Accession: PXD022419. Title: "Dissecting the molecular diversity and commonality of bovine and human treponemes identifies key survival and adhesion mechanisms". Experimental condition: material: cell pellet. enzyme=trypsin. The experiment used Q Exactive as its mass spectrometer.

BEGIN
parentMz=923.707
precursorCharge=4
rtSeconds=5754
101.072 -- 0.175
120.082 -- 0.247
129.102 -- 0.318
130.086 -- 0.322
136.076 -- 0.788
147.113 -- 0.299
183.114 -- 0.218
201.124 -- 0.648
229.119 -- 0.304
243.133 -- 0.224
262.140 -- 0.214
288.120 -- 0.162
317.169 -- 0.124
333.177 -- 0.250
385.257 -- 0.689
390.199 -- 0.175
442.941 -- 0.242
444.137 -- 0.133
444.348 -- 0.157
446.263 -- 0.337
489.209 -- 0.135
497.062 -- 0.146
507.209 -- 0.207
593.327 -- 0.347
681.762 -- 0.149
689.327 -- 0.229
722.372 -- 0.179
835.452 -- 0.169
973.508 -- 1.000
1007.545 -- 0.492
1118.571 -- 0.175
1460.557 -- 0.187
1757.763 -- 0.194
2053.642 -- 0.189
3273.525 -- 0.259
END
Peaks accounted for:
- imm. Q, 101.07
- imm. F, 120.08
- y1-H2O, 129.10
- y1-NH3, 130.09
- imm. Y, 136.08
- y1, 147.11
- a2, 201.12
- b2, 229.12
- int IE, 243.13
- y2, 262.14
- y3, 333.18
- y4, 446.26
- b4, 507.21
- y5, 593.33
- y6, 722.37
- y7, 835.45
- y9, 1007.55
- y10-NH3, 1118.57
Candidates:
- EVYDVTKEEYEQIEKDC[Carbamidomethyl]TALLQTALEFIADK 90%
Calculated mass: 3690.7862 Da